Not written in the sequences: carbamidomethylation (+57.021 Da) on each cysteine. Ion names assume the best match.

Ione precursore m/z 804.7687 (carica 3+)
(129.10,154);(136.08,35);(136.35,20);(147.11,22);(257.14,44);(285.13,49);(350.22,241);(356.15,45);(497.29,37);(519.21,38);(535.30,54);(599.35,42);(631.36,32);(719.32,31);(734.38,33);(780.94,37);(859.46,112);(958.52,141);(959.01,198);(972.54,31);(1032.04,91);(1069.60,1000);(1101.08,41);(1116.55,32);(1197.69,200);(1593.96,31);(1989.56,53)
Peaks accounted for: immonium Y = 136.08 | y_5-NH3(2+) = 257.14 | int HF = 285.13 | b_3 = 350.22 | int PEE = 356.15 | b_4 = 497.29 | int PEEY = 519.21 | y_10(2+) = 535.30 | y_11(2+) = 599.35 | y_6 = 631.36 | int PEEYTV = 719.32 | y_14(2+) = 780.94 | y_8 = 859.46 | y_17(2+) = 958.52 | y_9 = 972.54 | y_18(2+) = 1032.04 | y_10 = 1069.60 | b_9 = 1116.55 | y_11 = 1197.69
Rank 1: IVHFPEEYTVKPLEVTNLAGR, probability 90%
Explained intensity: 81%; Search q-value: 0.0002; Protein match: 39S ribosomal protein L2, mitochondrial (LOC113503611, A0A7E5WM90); Precursor neutral mass: 2411.284 Da; Order not shown by the fragments: I1-H3, P5-E7, Y8-T9, E14-V15, T16-R21

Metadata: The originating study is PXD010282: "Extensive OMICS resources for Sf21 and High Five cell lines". The study covers Spodoptera frugiperda and Trichoplusia ni. Peptides were produced with trypsin as the protease. These are deconvoluted peaks, so an ion of higher charge, the precursor included, can appear at its 1+ m/z.